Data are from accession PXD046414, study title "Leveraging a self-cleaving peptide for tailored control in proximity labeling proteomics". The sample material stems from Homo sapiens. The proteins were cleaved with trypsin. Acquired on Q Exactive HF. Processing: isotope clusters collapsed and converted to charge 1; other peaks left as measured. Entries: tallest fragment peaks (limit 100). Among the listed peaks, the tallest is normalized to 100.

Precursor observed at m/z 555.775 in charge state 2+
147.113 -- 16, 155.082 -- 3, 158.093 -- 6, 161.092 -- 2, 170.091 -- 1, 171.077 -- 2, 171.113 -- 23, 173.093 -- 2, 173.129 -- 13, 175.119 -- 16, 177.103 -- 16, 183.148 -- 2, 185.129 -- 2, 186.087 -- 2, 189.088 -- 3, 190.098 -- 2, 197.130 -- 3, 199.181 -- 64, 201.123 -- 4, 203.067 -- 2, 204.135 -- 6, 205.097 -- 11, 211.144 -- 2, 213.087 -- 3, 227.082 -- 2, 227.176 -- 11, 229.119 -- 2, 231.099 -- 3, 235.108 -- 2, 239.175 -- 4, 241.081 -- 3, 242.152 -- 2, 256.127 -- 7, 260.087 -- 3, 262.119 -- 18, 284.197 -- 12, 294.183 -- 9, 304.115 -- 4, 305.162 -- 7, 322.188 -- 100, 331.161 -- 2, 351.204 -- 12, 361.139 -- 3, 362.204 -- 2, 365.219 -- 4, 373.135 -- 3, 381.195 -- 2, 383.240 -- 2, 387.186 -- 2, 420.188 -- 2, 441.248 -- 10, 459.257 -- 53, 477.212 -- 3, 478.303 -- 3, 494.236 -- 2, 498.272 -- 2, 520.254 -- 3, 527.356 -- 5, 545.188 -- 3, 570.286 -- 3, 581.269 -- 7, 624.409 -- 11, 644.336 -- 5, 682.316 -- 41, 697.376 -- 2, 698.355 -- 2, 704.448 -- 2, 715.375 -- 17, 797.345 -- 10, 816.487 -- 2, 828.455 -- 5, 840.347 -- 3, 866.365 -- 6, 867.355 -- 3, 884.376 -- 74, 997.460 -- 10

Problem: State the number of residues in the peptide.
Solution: Length: 10 residues.

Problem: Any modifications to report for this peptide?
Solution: No reportable modification.

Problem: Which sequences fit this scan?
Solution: IISDTSGDFR (99%)

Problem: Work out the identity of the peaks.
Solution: 158.093 y1-NH3; 161.092 internal-TS-CO; 171.077 internal-TS-H2O; 173.129 internal-IS-CO; 175.119 y1; 189.088 internal-TS; 199.181 a2; 201.123 internal-IS; 203.067 internal-SD; 227.176 b2; 260.087 internal-SGD; 304.115 internal-SDT; 305.162 y2-NH3; 322.188 y2; 361.139 internal-DTSG; 420.188 y3-NH3; 477.212 y4-NH3; 494.236 y4; 581.269 y5; 682.316 y6; 797.345 y7; 866.365 y8-H2O; 867.355 y8-NH3; 884.376 y8; 997.460 y9